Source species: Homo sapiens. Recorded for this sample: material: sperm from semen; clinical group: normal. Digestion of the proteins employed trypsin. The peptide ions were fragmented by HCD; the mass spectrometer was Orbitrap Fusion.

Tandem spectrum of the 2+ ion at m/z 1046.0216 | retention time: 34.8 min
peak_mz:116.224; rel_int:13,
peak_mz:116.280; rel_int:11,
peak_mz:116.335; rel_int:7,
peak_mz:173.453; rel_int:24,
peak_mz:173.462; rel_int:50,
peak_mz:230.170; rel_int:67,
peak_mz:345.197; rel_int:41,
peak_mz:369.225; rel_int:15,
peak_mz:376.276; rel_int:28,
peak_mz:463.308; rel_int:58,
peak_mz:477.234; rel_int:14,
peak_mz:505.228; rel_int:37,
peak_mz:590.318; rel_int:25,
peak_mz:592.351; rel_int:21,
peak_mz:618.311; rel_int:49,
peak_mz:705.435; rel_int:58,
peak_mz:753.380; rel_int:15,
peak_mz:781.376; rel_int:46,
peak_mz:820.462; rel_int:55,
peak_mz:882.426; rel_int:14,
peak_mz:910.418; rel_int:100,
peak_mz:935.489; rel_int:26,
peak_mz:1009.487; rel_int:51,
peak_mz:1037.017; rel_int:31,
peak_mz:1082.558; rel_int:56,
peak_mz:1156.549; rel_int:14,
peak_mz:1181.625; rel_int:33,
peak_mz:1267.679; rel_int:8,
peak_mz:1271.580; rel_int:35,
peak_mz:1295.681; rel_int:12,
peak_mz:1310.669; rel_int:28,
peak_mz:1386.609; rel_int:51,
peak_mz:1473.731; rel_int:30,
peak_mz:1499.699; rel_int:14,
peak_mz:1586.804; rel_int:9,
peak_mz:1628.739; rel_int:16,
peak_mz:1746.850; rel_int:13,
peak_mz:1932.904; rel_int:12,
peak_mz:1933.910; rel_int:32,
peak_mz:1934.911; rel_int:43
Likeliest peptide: [TMT6plex]-DC[Carbamidomethyl]LYEVFDDLESK[TMT6plex] (99%)
PTMs: a TMT 6/10/11-plex tag on the N-terminus, carbamidomethylation on C2 and a TMT 6/10/11-plex tag on K13; Calculated mass: 2090.0284 Da; Intensity explained: 82%; Bonds covered: 12 of 12; Protein: Protein FAM118B (FAM118B, Q9BPY3); Residues: 125-137; Species: Homo sapiens; Observed mass: 2090.029 Da; Order not shown by the fragments: none
Labelled peaks: 376.276 [y(1)], 463.308 [y(2)], 592.351 [y(3)], 705.435 [y(4)], 820.462 [y(5)], 935.489 [y(6)], 1082.558 [y(7)], 1181.625 [y(8)], 1310.669 [y(9)], 1473.731 [y(10)], 1586.804 [y(11)], 1746.850 [y(12)], 345.197 [b(1)], 505.228 [b(2)], 618.311 [b(3)], 781.376 [b(4)], 910.418 [b(5)], 1009.487 [b(6)], 1156.549 [b(7)], 1271.580 [b(8)], 1386.609 [b(9)], 1499.699 [b(10)], 1628.739 [b(11)], 477.234 [a(2)], 590.318 [a(3)], 753.380 [a(4)], 882.426 [a(5)], 1037.017 [p-H2O^2], 230.170 [cleaved tag]